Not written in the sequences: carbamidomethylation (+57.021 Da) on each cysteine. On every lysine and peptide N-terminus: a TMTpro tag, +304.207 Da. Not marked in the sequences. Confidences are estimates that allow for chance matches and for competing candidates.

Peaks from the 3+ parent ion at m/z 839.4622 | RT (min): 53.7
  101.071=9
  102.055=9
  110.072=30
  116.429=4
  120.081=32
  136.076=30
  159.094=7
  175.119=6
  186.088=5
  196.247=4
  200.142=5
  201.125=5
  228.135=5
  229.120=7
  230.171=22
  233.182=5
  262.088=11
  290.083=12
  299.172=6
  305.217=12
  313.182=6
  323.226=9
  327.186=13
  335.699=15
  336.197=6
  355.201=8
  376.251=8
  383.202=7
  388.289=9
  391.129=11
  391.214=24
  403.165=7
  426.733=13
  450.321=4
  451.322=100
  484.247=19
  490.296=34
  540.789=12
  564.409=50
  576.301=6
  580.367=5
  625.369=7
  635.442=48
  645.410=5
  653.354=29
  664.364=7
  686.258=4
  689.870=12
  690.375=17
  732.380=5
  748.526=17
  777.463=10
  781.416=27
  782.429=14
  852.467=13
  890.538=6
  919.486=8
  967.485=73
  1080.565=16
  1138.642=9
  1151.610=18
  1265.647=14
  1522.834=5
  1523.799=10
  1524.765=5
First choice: ANYQADLANITCEIAIK - confident
Molecular formula: C98[13C]14H184N24[15N]4O34S; Calculated mass: 2515.3602 Da; Intensity explained: 61%; Cleavages seen: 14 of 16; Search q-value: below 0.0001; Organism: Mus musculus; Residues whose order the peaks leave open: T11-E13
Ion assignments: 101.071 -> immonium Q, 102.055 -> immonium E, 136.076 -> immonium Y, 186.088 -> internal AN, 201.125 -> internal DL-CO, 228.135 -> internal NI, 229.120 -> internal DL, 262.088 -> internal TC, 290.083 -> internal CE, 299.172 -> internal LAN, 305.217 -> tag ion, 376.251 -> b1, 391.129 -> internal TCE, 403.165 -> internal CEI, 451.322 -> y1, 490.296 -> b2, 564.409 -> y2, 625.369 -> a3, 635.442 -> y3, 653.354 -> b3, 748.526 -> y4, 781.416 -> b4, 852.467 -> b5, 967.485 -> b6, 1080.565 -> b7, 1138.642 -> y7, 1151.610 -> b8, 1265.647 -> b9

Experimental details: Organism: Mus musculus. Conditions of this sample: material: medial prefrontal cortex. Proteolytic enzyme: trypsin. Spectra were acquired on Orbitrap Fusion Lumos.